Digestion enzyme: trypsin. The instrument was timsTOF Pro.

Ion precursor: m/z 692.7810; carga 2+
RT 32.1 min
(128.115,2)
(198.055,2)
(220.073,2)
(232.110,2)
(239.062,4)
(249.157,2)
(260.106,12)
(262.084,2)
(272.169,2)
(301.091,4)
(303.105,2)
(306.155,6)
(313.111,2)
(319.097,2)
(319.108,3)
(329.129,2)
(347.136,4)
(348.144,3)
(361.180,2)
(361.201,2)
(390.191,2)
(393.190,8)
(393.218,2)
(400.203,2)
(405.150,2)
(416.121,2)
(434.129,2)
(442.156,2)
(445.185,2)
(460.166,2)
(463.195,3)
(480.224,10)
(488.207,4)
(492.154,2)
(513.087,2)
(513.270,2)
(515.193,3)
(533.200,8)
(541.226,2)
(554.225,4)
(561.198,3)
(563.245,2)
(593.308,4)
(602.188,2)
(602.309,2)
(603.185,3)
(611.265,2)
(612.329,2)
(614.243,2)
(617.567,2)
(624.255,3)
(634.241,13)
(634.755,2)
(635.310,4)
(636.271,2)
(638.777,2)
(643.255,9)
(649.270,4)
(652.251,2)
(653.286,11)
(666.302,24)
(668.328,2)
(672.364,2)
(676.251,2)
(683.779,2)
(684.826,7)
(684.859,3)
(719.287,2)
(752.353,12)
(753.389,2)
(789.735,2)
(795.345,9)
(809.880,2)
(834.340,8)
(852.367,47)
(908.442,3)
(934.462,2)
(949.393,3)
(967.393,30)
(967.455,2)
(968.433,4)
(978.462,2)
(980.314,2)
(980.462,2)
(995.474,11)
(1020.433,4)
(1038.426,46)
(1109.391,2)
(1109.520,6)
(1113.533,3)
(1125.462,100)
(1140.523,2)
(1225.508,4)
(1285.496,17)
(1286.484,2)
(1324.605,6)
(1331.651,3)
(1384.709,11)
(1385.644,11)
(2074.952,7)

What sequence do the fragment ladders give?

The precursor's neutral mass is 1383.547 Da, given m/z 692.7810 and charge 2+.

y series from the C-terminal end, starting value H2O + H+ (19.018):
y2 306.155: +287.137 = tentatively M + R, or T + W, order unknown
y3 393.190: +87.035 = S
y4 480.224: +87.034 = S
y5 666.302: +186.078 = W
y6 795.345: +129.043 = E
y7 852.367: +57.022 = G
y8 967.393: +115.026 = D
y9 1038.426: +71.033 = A
y10 1125.462: +87.036 = S
y11 1285.496: +160.034 = C(+57.02)
From the end of the y ladder to the whole peptide (MH+): 99.06 = V

Series: b; read from: N-terminus; start: a proton (1.007):
b2 260.106: +259.099 = tentatively C(+57.02) + V, or M + Q, order unknown
b3 347.136: +87.030 = S
b ion 533.200: +186.064 = tentatively W, or A + D, or E + G, order unknown

Putting the steps together: VC[Carbamidomethyl]SADGEWSS<287.137>. This is not a full sequence.

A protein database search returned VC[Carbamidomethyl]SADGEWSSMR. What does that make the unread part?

287.137 = MR (calculated 287.142)
Total: 1383.555 Da calculated, 1383.547 Da from the precursor.

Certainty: 99%
Fragment matches:
y2 +MR: 306.155
y3 +S: 393.190
y4 +S: 480.224
y5 +W: 666.302
y6 +E: 795.345
y7 +G: 852.367
y8 +D: 967.393
y9 +A: 1038.426
y10 +S: 1125.462
y10²⁺: 563.245
y11 +C[Carbamidomethyl]: 1285.496
y11²⁺: 643.255
b2 +VC[Carbamidomethyl]: 260.106
b3 +S: 347.136
b5 +AD: 533.200
y4-NH3: 463.195
y5-NH3: 649.270
y7-H2O: 834.340
y8-H2O: 949.393
y9-H2O: 1020.433
y10-H2O²⁺: 554.225
y11-H2O²⁺: 634.241
b3-H2O: 329.129
b5-H2O: 515.193
a2: 232.110
parent-H2O²⁺: 683.779
internal C[Carbamidomethyl]SA: 319.108